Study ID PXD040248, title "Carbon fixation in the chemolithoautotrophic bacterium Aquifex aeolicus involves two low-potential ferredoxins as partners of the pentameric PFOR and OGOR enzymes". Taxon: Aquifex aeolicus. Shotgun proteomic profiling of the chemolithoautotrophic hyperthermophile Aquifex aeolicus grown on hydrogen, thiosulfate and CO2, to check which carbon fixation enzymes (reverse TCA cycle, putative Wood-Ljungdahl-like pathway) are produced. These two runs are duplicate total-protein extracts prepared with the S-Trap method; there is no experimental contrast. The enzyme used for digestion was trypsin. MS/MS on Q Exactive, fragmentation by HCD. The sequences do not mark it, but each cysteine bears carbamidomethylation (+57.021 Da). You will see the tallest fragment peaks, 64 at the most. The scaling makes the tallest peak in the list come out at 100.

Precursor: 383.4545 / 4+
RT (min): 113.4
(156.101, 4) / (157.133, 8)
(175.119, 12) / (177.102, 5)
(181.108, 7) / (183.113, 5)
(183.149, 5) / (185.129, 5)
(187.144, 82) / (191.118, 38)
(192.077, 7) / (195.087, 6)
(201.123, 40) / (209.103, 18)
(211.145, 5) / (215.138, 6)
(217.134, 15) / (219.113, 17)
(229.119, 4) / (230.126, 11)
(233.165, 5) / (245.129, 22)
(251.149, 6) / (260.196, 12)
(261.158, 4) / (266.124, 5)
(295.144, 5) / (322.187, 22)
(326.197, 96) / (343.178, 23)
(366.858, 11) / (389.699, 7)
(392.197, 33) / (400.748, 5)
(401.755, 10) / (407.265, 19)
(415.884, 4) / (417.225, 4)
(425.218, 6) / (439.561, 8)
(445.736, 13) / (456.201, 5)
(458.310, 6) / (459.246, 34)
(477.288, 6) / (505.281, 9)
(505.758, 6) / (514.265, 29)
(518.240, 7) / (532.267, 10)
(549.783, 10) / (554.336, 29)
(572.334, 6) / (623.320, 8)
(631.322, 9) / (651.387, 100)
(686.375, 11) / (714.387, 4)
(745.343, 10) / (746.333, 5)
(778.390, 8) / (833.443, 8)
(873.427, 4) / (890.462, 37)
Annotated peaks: 175.119 (y1 +R); 322.187 (y2 +F); 459.246 (y3 +H); 230.126 (y3^2); 572.334 (y4 +I); 686.375 (y5 +N); 833.443 (y6 +F); 417.225 (y6^2); 890.462 (y7 +G); 445.736 (y7^2); 514.265 (y8^2 +H); 343.178 (y8^3); 549.783 (y9^2 +A); 366.858 (y9^3); 623.320 (y10^2 +F); 415.884 (y10^3); 439.561 (y11^3 +A); 215.138 (b2 +TL); 187.144 (a2); 266.124 (AHG internal); 456.201 (HGFN internal)
Rank 1: TLAFAHGFNIHFR
Probability correct: 0.99
Competing matches: -
Modified residues: none | Monoisotopic mass: 1529.7892 Da | Precursor mass error: -0.2 ppm | Protein's organism: Aquifex aeolicus